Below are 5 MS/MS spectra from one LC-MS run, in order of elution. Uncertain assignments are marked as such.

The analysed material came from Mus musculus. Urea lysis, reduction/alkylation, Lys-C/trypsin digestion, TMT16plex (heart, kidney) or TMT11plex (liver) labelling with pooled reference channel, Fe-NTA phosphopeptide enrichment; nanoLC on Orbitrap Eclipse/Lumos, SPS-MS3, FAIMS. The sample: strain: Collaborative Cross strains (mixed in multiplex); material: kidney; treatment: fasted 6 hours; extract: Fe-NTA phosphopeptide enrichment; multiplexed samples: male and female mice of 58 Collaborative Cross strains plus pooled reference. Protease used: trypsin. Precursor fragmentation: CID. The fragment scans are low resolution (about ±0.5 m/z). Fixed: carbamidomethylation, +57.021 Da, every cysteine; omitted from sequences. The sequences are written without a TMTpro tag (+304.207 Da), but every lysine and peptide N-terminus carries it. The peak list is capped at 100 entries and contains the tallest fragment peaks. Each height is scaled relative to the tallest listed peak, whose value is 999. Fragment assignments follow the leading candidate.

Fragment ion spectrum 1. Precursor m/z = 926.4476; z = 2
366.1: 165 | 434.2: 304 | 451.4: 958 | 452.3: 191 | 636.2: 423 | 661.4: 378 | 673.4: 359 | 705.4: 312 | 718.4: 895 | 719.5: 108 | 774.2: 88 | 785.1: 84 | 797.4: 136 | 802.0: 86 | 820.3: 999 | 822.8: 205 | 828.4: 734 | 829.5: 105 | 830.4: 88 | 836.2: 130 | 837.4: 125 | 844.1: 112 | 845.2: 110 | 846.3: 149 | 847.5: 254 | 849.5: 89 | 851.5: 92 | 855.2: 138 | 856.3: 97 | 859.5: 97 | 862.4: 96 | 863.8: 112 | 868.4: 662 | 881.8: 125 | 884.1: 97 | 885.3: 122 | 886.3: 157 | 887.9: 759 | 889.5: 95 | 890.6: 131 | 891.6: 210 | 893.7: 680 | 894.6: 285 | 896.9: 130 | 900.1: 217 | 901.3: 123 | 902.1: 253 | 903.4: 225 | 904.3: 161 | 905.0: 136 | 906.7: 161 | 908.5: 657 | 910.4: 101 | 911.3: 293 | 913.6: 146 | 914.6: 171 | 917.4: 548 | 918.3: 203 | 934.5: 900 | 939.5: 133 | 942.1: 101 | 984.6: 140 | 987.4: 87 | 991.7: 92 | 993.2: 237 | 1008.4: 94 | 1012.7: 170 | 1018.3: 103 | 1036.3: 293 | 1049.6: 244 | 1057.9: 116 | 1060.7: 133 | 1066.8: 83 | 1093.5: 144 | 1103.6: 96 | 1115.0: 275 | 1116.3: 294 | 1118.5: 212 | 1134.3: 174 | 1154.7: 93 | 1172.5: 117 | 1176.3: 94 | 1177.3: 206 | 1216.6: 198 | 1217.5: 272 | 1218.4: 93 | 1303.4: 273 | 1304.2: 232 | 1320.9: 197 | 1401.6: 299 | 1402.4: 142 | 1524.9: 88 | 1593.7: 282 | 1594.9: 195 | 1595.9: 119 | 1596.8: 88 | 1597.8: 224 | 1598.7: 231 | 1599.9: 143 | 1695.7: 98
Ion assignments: {"y1": 451.4, "y3": 661.4, "y4": 718.4, "y5": 847.5, "y6": 934.5, "y7": 1049.6, "y8": 1216.6, "b1": 434.2, "b3": 636.2, "y8-H3PO4": 1118.5, "b4-H3PO4": 705.4, "b5-H3PO4": 820.3, "b6-H2O": 987.4, "b7-H2O": 1116.3, "b8-H3PO4": 1093.5, "b10 or y10-NH3": 1401.6, "prec-H2O(2+)": 917.4, "y1+i": 452.3, "y4+i": 719.5}
Plausible peptides:
- ESDS(+79.97)DSEGPIK | strong
- ES(+79.97)DSDSEGPIK | very weak
The doubt is over which residue is modified.
PTMs: phosphorylation on S4 | Calculated mass: 1850.8796 Da | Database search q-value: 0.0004 | Order taken from the database: S2-D3, P9-I10

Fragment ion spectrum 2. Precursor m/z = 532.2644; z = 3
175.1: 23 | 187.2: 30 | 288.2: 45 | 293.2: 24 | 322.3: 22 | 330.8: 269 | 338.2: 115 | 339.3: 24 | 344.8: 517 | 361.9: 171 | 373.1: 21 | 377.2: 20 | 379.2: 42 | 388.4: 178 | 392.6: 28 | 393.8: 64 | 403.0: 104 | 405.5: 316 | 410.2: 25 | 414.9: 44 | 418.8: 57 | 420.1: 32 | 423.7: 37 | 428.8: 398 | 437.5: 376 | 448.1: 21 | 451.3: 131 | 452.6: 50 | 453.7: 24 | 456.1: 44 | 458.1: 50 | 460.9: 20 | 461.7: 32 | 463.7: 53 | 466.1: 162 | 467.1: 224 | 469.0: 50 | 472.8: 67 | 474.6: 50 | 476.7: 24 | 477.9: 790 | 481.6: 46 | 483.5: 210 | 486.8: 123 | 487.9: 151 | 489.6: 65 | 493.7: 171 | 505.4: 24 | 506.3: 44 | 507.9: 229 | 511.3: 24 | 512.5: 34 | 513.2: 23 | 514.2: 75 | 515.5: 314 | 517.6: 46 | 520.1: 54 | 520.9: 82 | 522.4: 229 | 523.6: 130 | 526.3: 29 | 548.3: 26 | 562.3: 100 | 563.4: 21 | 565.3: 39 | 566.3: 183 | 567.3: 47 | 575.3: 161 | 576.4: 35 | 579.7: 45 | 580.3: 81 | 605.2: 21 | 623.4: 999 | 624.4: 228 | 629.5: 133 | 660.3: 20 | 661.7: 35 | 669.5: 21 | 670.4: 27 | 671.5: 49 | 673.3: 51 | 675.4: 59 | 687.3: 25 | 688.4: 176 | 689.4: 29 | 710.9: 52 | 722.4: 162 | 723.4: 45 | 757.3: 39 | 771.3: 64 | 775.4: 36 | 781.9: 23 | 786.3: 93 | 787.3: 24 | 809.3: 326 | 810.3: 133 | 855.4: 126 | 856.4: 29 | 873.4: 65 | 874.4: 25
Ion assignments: {"y1": 175.1, "y2": 338.2, "y4": 566.3, "y5": 623.4, "y6": 722.4, "y6(2+)": 361.9, "y7": 809.3, "y7(2+)": 405.5, "b3": 673.3, "b4": 786.3, "b5": 873.4, "b6(2+)": 486.8, "b7(2+)": 515.5, "b9(2+)": 629.5, "b3-H3PO4": 575.3, "b4-H3PO4": 688.4, "b5-H3PO4": 775.4, "b5-H2O": 855.4, "b5-H3PO4(2+)": 388.4, "b6-H2O(2+)": 477.9, "b5(2+) or y3": 437.5, "y4+i": 567.3, "b3-H3PO4+i": 576.4, "y5+i": 624.4, "b4-H3PO4+i": 689.4, "y6+i": 723.4, "b4+i": 787.3, "y7+i": 810.3, "b5-H2O+i": 856.4}
Plausible peptides:
- SNS(+79.97)ISVGEVYR | weak
- S(+79.97)NSISVGEVYR | weak
The doubt is over which residue is modified.

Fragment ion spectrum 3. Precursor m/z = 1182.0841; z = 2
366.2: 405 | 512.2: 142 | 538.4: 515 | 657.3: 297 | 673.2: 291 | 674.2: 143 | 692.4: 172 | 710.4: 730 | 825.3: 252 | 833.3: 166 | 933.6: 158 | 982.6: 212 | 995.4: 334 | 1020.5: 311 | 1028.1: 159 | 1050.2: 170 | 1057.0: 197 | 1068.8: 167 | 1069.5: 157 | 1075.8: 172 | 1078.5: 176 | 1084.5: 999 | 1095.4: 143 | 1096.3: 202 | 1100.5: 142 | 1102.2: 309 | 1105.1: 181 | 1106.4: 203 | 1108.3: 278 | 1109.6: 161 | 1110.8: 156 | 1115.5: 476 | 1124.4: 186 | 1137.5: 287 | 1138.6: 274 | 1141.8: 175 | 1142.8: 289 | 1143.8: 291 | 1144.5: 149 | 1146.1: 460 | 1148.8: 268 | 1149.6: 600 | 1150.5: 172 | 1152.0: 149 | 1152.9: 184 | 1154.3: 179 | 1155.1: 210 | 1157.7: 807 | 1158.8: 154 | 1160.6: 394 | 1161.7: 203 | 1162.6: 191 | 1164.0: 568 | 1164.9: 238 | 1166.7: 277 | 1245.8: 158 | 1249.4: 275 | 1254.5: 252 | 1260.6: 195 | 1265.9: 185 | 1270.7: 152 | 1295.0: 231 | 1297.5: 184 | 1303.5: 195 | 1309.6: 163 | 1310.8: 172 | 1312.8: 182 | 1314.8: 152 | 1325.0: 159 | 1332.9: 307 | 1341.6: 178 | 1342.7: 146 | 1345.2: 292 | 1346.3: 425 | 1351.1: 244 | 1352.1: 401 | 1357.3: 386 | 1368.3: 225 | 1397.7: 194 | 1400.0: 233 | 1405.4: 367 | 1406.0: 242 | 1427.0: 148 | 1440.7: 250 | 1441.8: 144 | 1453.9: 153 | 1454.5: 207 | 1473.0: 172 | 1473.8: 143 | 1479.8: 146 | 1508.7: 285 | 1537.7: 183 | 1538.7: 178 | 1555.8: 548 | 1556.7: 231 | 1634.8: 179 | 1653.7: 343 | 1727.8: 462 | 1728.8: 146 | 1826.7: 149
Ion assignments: {"y2": 538.4, "y4": 710.4, "y5": 825.3, "y7": 995.4, "y10": 1332.9, "b12": 1653.7, "y8-NH3": 1115.5, "b7-H3PO4": 1020.5, "b7-H2O": 1100.5, "b9-H3PO4": 1270.7, "b10-H3PO4": 1341.6, "b11-H3PO4": 1440.7, "b12-H3PO4": 1555.8, "b14-H3PO4": 1727.8, "b10-H3PO4+i": 1342.7, "b11-H3PO4+i": 1441.8, "b12-H3PO4+i": 1556.7, "b14-H3PO4+i": 1728.8}
Plausible peptides:
- S(+79.97)EESLTSLHAVDGDSK | very weak
- SEES(+79.97)LTSLHAVDGDSK | very weak
- SEESLT(+79.97)SLHAVDGDSK | very weak
- SEESLTS(+79.97)LHAVDGDSK | very weak
The doubt is over which residue is modified.

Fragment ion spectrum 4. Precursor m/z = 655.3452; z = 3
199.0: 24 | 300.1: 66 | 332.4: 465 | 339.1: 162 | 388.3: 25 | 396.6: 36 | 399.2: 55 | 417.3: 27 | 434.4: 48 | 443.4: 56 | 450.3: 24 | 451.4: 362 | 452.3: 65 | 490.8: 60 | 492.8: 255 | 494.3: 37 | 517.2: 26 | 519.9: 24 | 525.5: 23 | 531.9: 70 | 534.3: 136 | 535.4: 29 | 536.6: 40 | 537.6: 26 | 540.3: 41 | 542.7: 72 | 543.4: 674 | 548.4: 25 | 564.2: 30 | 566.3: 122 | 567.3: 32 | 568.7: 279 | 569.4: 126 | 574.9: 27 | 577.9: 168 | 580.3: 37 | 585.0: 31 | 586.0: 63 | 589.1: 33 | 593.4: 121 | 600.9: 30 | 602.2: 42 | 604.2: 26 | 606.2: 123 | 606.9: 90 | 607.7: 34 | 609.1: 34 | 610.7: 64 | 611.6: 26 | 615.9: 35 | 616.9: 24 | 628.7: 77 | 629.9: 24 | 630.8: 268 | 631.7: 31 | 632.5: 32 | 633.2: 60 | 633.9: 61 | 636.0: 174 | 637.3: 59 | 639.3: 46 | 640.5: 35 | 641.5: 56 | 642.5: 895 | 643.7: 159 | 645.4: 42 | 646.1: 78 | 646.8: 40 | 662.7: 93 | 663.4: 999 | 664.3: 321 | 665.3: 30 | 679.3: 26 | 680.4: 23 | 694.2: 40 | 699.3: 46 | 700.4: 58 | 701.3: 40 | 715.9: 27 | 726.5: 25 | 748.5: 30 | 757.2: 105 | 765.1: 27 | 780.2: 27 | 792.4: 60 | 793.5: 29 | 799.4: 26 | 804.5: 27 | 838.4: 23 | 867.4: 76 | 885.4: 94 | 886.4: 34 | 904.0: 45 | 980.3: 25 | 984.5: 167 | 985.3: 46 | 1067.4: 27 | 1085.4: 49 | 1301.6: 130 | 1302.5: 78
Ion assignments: {"y1": 451.4, "y2": 566.3, "y3": 663.4, "y3(2+)": 332.4, "y4": 792.4, "y6(2+)": 490.8, "y7(2+)": 540.3, "b3": 699.3, "b5": 885.4, "b6": 984.5, "b6(2+)": 492.8, "b7": 1085.4, "b7(2+)": 543.4, "b9": 1301.6, "b11(2+)": 757.2, "y3-H2O": 645.4, "b5-H2O": 867.4, "b7-H3PO4(2+)": 494.3, "b7-H2O(2+)": 534.3, "b8-H2O(2+)": 577.9, "b9-H2O(2+)": 642.5, "y1+i": 452.3, "y3+i": 664.3, "y4+i": 793.5, "b6+i": 985.3, "b9+i": 1302.5}
Plausible peptides:
- S(+79.97)LNSVVTSEPDK | strong
- SLNS(+79.97)VVTSEPDK | very weak
The doubt is over which residue is modified.
PTMs: phosphorylation on S1 | Calculated mass: 1963.0160 Da | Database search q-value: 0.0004 | Order taken from the database: S1-N3, S4-V5

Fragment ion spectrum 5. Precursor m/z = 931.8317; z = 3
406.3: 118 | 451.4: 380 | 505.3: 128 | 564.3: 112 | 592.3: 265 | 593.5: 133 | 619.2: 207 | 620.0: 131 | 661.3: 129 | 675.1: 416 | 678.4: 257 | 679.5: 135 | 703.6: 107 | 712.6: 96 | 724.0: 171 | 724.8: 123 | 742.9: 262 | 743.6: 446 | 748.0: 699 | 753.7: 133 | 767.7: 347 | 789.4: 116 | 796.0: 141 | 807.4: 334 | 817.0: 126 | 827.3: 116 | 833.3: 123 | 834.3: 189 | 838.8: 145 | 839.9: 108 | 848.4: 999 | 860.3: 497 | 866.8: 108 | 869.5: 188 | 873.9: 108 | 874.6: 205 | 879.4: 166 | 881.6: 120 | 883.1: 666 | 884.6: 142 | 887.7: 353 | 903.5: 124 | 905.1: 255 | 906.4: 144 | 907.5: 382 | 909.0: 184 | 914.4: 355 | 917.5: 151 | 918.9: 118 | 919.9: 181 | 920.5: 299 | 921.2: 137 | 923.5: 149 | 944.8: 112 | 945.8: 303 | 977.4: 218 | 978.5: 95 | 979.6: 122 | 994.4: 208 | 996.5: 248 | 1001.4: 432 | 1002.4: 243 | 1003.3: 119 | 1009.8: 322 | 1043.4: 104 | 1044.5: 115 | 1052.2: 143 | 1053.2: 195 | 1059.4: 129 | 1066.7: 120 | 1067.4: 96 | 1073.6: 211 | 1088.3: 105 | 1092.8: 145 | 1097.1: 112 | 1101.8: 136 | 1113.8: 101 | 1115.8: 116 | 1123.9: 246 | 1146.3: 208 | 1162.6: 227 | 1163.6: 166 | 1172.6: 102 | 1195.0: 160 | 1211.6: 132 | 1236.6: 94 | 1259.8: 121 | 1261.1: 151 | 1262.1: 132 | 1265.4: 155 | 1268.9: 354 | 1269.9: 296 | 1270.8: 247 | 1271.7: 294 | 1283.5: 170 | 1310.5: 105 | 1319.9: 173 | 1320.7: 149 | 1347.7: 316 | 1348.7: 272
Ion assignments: {"y1": 451.4, "y3": 678.4, "y4": 807.4, "y5": 906.4, "y8": 1162.6, "y10": 1347.7, "y11(2+)": 742.9, "y13(2+)": 848.4, "y17(2+)": 1053.2, "y18(2+)": 1101.8, "b1": 406.3, "b2": 505.3, "b3": 592.3, "b11(2+)": 724.0, "b15(2+)": 909.0, "y4-H2O": 789.4, "b8-H3PO4": 1001.4, "b11-H3PO4(2+)": 675.1, "b13-H3PO4(2+)": 767.7, "b14-H3PO4(2+)": 796.0, "b15-H3PO4(2+)": 860.3, "b18-H3PO4(2+)": 1009.8, "b19-H3PO4(2+)": 1066.7, "y2 or a3": 564.3, "b3+i": 593.5, "y3+i": 679.5, "b8-H3PO4+i": 1002.4, "y8+i": 1163.6}
Plausible peptides:
- TVSPGSVS(+79.97)PIHGQGQAVENLK | strong
- TVSPGS(+79.97)VSPIHGQGQAVENLK | very weak
The doubt is over which residue is modified.
PTMs: phosphorylation on S8 | Calculated mass: 2792.4719 Da | Order taken from the database: G5-S8, P9-I10, G12-Q13, G14-Q15, N19-L20